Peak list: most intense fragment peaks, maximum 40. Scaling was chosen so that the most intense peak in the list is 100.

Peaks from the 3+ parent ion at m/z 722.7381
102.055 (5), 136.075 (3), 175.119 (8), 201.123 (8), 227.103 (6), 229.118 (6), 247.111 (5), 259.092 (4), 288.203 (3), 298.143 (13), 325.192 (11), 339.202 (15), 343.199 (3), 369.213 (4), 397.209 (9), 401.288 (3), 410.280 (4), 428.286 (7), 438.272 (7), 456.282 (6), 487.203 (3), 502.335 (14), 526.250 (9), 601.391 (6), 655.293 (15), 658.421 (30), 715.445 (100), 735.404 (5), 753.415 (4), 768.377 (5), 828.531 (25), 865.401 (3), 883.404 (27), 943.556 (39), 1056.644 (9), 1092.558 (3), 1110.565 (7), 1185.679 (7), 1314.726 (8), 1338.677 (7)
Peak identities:
ion	m/z
y1 +R	175.119
y2 +L	288.203
y3 +L	401.288
y4 +T	502.335
y6 +GV	658.421
y7 +G	715.445
y8 +I	828.531
y9 +D	943.556
y10 +I	1056.644
y11 +E	1185.679
y12 +E	1314.726
b4	343.199
b5 +I	456.282
b8 +PEA	753.415
b11 +VEE	1110.565
b13 +ID	1338.677
b5-H2O	438.272
b8-H2O	735.404
b11-H2O	1092.558
a5	428.286
int(SI)	201.123
int(PE)	227.103
int(VE)	229.118
int(EE)	259.092
int(PEAV)	397.209
int(EEID)	487.203
int(PEAVE)	526.250
int(PEAVEE)	655.293
immonium E	102.055
Candidates, best first:
1. VGVSIPEAVEEIDIGGVTLLR (99%)
Modifications: none
Cleavages seen: 14 of 20
Residues whose order the peaks leave open: V1-S4, P6-A8, G16-V17

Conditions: Digestion: trypsin.